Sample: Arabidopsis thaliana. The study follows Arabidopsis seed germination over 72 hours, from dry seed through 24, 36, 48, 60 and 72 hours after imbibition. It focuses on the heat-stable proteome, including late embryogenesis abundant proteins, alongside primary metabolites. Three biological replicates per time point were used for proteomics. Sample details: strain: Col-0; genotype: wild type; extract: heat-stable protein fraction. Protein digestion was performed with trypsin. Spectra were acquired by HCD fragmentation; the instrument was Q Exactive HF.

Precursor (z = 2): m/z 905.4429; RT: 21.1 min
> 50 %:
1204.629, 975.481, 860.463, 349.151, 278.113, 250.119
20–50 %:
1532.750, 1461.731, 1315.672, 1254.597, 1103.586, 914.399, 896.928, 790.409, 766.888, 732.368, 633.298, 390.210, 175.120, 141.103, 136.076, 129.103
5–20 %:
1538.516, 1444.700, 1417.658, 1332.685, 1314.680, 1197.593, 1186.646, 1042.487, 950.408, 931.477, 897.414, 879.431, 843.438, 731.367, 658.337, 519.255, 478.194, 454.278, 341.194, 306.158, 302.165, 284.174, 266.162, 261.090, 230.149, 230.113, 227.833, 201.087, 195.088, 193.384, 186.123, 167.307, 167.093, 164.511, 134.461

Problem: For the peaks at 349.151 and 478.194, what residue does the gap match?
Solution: The gap comes to 129.043. The residue that fits is glutamate (E), residue mass 129.043.

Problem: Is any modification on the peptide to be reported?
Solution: No modification to report.

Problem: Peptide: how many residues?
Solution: Its length is 16 residues.

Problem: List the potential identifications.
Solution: NYAEQTKDKVNEGASR
Probability: 99%

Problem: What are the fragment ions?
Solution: 175.12 -> y1; 390.21 -> y4; 519.26 -> y5; 633.30 -> y6; 732.37 -> y7; 860.46 -> y8; 975.48 -> y9; 1103.59 -> y10; 1204.63 -> y11; 1332.69 -> y12; 1461.73 -> y13; 731.37 -> y13 2+; 1532.75 -> y14; 766.89 -> y14 2+; 278.11 -> b2; 349.15 -> b3; 478.19 -> b4; 950.41 -> b8; 843.44 -> y8-NH3; 1314.68 -> y12-H2O; 1315.67 -> y12-NH3; 658.34 -> y12-NH3 2+; 1444.70 -> y13-NH3; 261.09 -> b2-NH3; 250.12 -> a2; 896.93 -> p-NH3 2+; 201.09 -> internal AE; 230.11 -> internal QT; 230.15 -> internal TK; 136.08 -> immonium Y

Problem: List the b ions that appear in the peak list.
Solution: b2, b3, b4 and b8.

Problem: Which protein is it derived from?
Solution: Late embryogenesis abundant protein (LEA) family protein (AXX17_At5g42430, A0A178UQA5), residues 226 to 241 (shared; other genes: 1).